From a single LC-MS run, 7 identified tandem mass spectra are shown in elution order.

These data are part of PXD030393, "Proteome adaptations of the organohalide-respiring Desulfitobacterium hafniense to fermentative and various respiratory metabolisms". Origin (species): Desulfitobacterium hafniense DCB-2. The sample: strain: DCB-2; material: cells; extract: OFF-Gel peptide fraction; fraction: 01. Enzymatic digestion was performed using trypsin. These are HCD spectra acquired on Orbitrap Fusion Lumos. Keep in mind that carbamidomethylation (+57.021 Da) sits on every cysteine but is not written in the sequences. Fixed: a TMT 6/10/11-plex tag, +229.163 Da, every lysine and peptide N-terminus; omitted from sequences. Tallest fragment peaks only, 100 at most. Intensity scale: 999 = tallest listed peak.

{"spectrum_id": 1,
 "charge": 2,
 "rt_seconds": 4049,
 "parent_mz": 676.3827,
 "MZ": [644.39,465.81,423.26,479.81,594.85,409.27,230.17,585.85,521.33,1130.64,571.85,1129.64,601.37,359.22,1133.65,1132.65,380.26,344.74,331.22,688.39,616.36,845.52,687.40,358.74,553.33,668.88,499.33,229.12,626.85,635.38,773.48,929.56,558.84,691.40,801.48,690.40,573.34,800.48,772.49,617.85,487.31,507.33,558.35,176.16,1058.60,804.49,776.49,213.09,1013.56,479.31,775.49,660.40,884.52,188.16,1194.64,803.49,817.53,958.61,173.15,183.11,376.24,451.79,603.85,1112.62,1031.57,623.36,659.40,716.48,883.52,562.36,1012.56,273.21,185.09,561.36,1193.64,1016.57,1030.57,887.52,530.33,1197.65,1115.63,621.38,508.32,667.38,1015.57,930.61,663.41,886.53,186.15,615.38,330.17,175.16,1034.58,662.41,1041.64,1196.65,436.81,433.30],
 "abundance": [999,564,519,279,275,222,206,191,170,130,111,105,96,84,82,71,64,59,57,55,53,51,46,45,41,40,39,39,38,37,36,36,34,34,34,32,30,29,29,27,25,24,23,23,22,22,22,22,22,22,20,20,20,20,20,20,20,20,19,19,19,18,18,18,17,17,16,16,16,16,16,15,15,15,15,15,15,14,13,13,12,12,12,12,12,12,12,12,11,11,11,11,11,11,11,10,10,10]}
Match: EKEIM(ox)EV
Confidence: strong
Monoisotopic mass: 1350.7470 Da | Stretches of unproven order: none
Assignments: y2-18 (229.12), whole tag (230.17), y3-64 (330.17), a1 (331.22), b1 (359.22), b4^2 (479.81), b5^2 (553.33), b6^2 (617.85), precursor-64^2 (644.39), precursor-18^2 (667.38), b2 (716.48), a3 (817.53), b3 (845.52), y6-64 (929.56), a4 (930.61), b4 (958.61), b5-64 (1041.64)

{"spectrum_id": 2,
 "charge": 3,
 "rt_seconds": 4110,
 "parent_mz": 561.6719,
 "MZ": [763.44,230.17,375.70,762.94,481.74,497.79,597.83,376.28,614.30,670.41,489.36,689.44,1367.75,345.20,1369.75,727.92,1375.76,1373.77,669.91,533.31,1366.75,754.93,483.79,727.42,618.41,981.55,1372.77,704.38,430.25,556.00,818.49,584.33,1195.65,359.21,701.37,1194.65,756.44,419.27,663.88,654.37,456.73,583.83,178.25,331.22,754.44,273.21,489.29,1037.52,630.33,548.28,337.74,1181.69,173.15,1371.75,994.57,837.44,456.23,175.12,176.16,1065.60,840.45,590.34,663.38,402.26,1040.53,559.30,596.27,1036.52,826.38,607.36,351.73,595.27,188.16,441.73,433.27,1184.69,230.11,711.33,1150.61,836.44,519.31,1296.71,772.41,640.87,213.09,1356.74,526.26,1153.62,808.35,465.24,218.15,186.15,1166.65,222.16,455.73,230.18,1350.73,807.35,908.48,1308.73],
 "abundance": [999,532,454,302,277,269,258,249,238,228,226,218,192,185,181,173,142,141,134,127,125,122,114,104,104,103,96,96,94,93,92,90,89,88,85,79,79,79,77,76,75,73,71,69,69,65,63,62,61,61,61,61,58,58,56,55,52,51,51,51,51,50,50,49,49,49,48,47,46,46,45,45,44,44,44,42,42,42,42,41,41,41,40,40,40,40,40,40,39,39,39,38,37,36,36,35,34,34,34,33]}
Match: DKYEAELK
Confidence: very strong
Monoisotopic mass: 1681.9859 Da | Stretches of unproven order: none
Assignments: whole tag (230.17), b1 (345.20), b2^2 (351.73), y1 (376.28), b3^2 (433.27), y2 (489.36), b4^2 (497.79), b5^2 (533.31), b6^2 (597.83), y3 (618.41), b7^2 (654.37), y7^2 (669.91), y4 (689.44), y5 (818.49), y6 (981.55), b4 (994.57), b5 (1065.60), a6 (1166.65), b6 (1194.65), b6 isotope (1195.65)

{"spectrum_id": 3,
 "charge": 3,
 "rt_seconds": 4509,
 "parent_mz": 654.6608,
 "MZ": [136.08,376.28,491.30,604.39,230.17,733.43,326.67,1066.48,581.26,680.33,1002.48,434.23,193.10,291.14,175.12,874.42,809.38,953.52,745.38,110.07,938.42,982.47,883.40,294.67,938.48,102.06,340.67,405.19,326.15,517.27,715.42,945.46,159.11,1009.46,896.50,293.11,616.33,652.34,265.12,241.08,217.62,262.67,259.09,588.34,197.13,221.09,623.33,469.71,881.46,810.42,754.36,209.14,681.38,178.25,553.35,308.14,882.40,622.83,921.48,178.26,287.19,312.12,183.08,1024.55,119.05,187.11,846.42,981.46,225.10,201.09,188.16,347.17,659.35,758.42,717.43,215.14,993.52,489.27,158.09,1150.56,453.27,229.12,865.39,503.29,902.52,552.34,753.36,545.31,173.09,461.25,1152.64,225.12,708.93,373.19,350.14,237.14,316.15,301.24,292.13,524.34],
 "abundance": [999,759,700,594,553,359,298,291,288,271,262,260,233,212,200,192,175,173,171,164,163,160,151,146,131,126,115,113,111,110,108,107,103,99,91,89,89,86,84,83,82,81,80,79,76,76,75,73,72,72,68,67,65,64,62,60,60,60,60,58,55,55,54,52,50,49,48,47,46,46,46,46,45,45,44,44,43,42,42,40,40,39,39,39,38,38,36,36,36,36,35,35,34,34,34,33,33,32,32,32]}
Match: GM(ox)M(ox)VEEAGYELDK
Confidence: very strong
Monoisotopic mass: 1960.9528 Da | Stretches of unproven order: none
Assignments: E immonium (102.06), Y immonium (136.08), internal EA-28 (173.09), internal EA-18 (183.08), internal GY-28 (193.10), internal EA (201.09), internal GY (221.09), internal VE (229.12), whole tag (230.17), internal EE-18 (241.08), internal EE (259.09), internal YE-28 (265.12), b1 (287.19), internal AGY (292.13), internal YE (293.11), internal GYE (350.14), y1 (376.28), b2 (434.23), y2 (491.30), b3-64 (517.27), b3 (581.26), y3 (604.39), b4-64 (616.33), a4 (652.34), b4 (680.33), y4-18 (715.42), y4 (733.43), b5-64 (745.38), b5 (809.38), b6-64 (874.42), y5 (896.50), b6 (938.42), b7-64 (945.46), y6 (953.52), a7 (981.46), b8-64 (1002.48), b7 (1009.46), y7 (1024.55), b8 (1066.48)

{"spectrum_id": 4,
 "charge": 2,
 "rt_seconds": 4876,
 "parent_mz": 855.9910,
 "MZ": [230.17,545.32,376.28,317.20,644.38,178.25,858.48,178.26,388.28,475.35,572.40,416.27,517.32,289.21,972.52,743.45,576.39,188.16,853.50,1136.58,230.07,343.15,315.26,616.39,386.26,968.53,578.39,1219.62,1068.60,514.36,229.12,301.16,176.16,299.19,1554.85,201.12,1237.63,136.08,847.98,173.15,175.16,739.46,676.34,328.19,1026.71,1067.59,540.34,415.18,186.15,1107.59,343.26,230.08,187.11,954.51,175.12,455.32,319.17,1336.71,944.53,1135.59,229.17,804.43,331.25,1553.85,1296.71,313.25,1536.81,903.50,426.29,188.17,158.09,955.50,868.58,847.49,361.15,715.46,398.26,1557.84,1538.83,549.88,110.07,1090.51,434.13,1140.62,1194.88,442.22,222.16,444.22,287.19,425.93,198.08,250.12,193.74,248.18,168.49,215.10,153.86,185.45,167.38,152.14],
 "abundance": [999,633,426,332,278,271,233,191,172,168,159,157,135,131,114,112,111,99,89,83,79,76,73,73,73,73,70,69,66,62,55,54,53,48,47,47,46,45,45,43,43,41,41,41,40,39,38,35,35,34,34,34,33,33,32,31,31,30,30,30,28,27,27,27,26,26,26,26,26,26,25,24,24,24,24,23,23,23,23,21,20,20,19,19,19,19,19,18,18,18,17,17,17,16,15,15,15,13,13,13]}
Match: SVEVVDNYTVK
Confidence: very strong
Monoisotopic mass: 1709.9605 Da | Stretches of unproven order: none
Assignments: Y immonium (136.08), internal VD-28 (187.11), internal TV (201.12), internal VD (215.10), internal VE (229.12), internal DN (230.08), whole tag (230.17), a1 (289.21), b1 (317.20), internal VEV (328.19), y1 (376.28), a2 (388.28), b2-18 (398.26), b2 (416.27), y2 (475.35), a3 (517.32), b3 (545.32), y3 (576.39), a4 (616.39), b4 (644.38), a5 (715.46), y4 (739.46), b5 (743.45), y5 (853.50), b6 (858.48), a7 (944.53), b7-18 (954.51), b7-17 (955.50), y6 (968.53), b7 (972.52), y7 (1067.59), a8 (1107.59), b8 (1135.59)

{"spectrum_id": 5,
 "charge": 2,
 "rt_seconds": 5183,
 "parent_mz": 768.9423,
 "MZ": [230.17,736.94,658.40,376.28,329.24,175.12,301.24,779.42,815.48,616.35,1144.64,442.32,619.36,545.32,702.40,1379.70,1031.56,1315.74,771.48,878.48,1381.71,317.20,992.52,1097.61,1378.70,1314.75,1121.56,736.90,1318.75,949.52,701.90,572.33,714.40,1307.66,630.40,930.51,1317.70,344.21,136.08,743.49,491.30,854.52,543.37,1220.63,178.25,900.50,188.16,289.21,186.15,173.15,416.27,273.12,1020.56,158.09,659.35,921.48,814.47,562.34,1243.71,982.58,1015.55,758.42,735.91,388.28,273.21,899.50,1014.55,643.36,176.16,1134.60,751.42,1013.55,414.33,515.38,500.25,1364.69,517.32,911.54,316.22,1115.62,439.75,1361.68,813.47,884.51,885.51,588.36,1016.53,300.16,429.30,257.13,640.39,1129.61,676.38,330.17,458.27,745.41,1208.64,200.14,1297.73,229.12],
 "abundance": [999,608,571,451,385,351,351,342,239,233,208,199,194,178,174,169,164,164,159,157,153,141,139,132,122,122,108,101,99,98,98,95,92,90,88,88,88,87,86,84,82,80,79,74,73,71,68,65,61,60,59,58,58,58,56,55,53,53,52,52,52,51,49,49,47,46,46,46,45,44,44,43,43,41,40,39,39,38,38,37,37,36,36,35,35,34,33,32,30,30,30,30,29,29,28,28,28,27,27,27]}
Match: VLTDLM(ox)GADK
Confidence: very strong
Monoisotopic mass: 1535.8635 Da | Stretches of unproven order: none
Assignments: whole tag (230.17), a1 (301.24), b1 (329.24), internal LTD (330.17), y1 (376.28), a2 (414.33), b2 (442.32), y2 (491.30), a3 (515.38), b3 (543.37), y3-17 (545.32), y3 (562.34), y4 (619.36), a4 (630.40), b4-18 (640.39), b4 (658.40), y5-64 (702.40), precursor-64^2 (736.94), a5 (743.49), b5 (771.48), y6-64 (815.48), b6-64 (854.52), b7-64 (911.54), y7-64 (930.51), b8-64 (982.58), y8-64 (1031.56), b9-64 (1097.61), y9-64 (1144.64), y9 (1208.64)
Looks chimeric with: SVEAYVAANIDR, charge 2, m/z 768.92; its peaks: y1 (175.12), b2 (416.27), b4 (616.35), y6 (659.35), y7 (758.42), b5 (779.42), b6 (878.48), y8 (921.48), b7 (949.52), y9 (992.52), b8 (1020.56), y10 (1121.56), b9 (1134.60), y11 (1220.63)

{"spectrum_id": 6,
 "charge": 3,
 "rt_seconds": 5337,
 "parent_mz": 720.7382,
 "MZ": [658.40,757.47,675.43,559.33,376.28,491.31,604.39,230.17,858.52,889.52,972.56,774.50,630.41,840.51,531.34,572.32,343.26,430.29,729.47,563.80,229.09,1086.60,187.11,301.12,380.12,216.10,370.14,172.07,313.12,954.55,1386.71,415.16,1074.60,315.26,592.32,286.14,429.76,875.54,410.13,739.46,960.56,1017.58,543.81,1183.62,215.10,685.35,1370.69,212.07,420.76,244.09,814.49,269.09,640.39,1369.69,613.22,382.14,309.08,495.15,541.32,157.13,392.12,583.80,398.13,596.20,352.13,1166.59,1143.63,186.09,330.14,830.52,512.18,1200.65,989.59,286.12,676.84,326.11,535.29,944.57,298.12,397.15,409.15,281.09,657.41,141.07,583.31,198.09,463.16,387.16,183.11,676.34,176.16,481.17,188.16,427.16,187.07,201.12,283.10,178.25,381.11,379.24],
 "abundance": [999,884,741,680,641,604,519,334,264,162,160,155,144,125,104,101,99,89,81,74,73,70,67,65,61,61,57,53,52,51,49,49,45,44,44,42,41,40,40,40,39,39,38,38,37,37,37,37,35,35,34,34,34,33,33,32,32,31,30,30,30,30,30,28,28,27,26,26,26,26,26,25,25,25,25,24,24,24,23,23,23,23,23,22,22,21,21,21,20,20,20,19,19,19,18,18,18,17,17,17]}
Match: LSEVVTNNGGADVAIDK
Confidence: very strong
Monoisotopic mass: 2159.1840 Da | Stretches of unproven order: none
Assignments: internal NG (172.07), internal VT-18 (183.11), internal GGA (186.09), internal AD (187.07), internal DV-28 (187.11), internal TN-18 (198.09), internal VT (201.12), internal DV (215.10), internal TN (216.10), internal NN (229.09), whole tag (230.17), internal GAD (244.09), internal NNG (286.12), internal ADV (286.14), internal GGAD (301.12), a1 (315.26), internal TNN (330.14), b1 (343.26), y1 (376.28), y5-17^2 (379.24), internal TNNG (387.16), b2 (430.29), y2 (491.31), a3 (531.34), b3-18 (541.32), b3 (559.33), y3 (604.39), a4 (630.41), b4-18 (640.39), y4-18 (657.41), b4 (658.40), y4 (675.43), a5 (729.47), b5-18 (739.46), b5 (757.47), y5 (774.50), a6 (830.52), b6-18 (840.51), b6 (858.52), y6 (889.52), a7 (944.57), b7-18 (954.55), y7 (960.56), b7 (972.56), y8 (1017.58), y9 (1074.60), b8 (1086.60), b9 (1143.63), b10-17 (1183.62), b10 (1200.65), b12-17 (1369.69), b12-17 isotope (1370.69), b12 (1386.71)

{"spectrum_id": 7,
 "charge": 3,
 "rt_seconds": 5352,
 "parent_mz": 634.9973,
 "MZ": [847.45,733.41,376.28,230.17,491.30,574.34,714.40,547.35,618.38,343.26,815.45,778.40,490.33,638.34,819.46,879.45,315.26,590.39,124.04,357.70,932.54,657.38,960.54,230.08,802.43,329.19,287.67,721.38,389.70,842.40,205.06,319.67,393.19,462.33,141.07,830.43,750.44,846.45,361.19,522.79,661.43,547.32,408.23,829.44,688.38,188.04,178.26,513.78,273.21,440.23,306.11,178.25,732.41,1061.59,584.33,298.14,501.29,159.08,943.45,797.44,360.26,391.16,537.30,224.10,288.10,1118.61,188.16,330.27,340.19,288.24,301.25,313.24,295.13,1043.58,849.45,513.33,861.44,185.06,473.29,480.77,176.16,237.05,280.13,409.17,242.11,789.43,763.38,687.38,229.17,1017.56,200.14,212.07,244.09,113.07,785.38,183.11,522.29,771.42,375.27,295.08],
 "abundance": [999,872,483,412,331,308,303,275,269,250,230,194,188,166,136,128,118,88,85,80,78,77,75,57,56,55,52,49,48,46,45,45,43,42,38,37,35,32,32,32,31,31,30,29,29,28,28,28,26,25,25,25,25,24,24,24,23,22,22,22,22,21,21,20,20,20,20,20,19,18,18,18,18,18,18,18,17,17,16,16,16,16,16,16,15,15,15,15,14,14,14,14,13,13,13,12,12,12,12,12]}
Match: LFGADNITGM(ox)M(ox)DK
Confidence: very strong
Monoisotopic mass: 1901.9633 Da | Stretches of unproven order: none
Assignments: internal TG-18 (141.07), internal TG (159.08), internal GM(ox) (205.06), internal DN (230.08), whole tag (230.17), internal GAD (244.09), y3-64^2 (287.67), internal TGM(ox)-18 (288.10), internal M(ox)M(ox) (295.08), internal TGM(ox) (306.11), a1 (315.26), y3^2 (319.67), b1 (343.26), y4-64^2 (361.19), y1 (376.28), internal FGAD (391.16), y4^2 (393.19), a2 (462.33), y2-18 (473.29), b2 (490.33), y2 (491.30), b3 (547.35), y3-64 (574.34), a4 (590.39), b4 (618.38), y3 (638.34), y4-64 (721.38), b5 (733.41), y5-64 (778.40), y4 (785.38), a6 (819.46), b6-18 (829.44), b6-17 (830.43), y5 (842.40), b6 (847.45), y6-64 (879.45), a7 (932.54), y6 (943.45), b7 (960.54), b8-18 (1043.58), b8 (1061.59), b9 (1118.61)